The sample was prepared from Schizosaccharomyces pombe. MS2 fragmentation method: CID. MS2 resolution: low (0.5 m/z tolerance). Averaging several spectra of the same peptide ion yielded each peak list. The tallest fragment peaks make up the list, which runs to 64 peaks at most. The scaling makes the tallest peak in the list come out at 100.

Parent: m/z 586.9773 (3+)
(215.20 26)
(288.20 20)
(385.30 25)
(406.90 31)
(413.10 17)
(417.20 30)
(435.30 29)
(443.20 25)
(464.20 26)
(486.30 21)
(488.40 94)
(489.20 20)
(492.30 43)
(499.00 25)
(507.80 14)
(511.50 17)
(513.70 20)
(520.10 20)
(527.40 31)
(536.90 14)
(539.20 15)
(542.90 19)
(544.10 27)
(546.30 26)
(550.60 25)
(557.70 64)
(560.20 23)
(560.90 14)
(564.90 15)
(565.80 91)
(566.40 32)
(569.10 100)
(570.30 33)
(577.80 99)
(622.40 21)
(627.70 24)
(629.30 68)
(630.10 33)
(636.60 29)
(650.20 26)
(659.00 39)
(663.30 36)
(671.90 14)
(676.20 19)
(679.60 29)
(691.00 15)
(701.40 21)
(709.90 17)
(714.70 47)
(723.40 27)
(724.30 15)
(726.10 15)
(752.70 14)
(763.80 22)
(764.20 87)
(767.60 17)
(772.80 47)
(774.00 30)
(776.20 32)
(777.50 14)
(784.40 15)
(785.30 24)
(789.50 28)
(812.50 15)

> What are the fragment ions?
288.20 y2 +LR; 417.20 y3 +E; 488.40 y4 +A; 812.50 y7 +PQV; 406.90 y7++; 435.30 y8++ +G; 492.30 y9++ +N; 565.80 y10++ +F; 659.00 y11++ +W; 723.40 y12++ +E; 772.80 y13++ +V; 215.20 b2 +TL; 443.20 b4 +VE; 629.30 b5 +W; 776.20 b6 +F; 636.60 b11++; 671.90 b12++ +A; 577.80 b10-H2O++; 489.20 y4 13C

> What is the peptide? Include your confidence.
TLVEWFNGPQVAELR
Conf.: secure
Next best: nothing close